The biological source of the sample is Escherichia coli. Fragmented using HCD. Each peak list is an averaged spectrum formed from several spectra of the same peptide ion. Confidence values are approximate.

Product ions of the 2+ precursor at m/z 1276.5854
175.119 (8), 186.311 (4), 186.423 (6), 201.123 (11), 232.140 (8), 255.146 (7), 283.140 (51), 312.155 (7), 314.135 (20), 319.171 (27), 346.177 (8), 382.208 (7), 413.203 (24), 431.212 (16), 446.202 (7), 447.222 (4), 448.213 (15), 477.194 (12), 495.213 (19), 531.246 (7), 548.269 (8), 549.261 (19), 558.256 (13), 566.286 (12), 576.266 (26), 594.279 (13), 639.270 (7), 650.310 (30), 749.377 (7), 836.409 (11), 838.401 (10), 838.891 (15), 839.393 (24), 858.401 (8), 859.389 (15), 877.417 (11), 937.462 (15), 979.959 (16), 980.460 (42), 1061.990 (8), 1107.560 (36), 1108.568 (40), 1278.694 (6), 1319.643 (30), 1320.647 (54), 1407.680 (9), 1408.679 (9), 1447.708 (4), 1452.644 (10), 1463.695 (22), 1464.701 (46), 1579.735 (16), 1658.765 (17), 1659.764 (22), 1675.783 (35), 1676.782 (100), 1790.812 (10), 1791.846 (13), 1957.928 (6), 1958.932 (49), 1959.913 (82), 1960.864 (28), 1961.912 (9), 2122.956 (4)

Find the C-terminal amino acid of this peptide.
Arginine, R.

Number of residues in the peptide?
Residue count: 25.

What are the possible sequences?
VTETYPAN(deam)PN(deam)GSPN(deam)GITSVTTESGR (0.99)

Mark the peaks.
y1 175.119
y2 232.140
y3 319.171
y4 448.213
y5 549.261
y6 650.310
y7 749.377
y8 836.409
y9 937.462
y11 1107.560
y13 1319.643
y15 1463.695
y17 1675.783
y17++ 838.401
y18 1790.812
y20++ 979.959
b2 201.123
b4 431.212
b5 594.279
y5-H2O 531.246
y17-NH3 1658.765
b3-H2O 312.155
b4-H2O 413.203
b5-H2O 576.266
b8-H2O 859.389
a5 566.286
int(TETY) 495.213
y17++ isotope 838.891
y17++ 2nd isotope 839.393
y11 isotope 1108.568
y17-NH3 isotope 1659.764

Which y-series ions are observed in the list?
y1, y2, y3, y4, y5, y6, y7, y8, y9, y11, y13, y15, y17, y18 and y20.

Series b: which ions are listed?
b2, b4 and b5.

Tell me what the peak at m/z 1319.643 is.
The ion at m/z 1319.643 is y13, corresponding to the last 13 residues (PNGITSVTTESGR), charge 1+.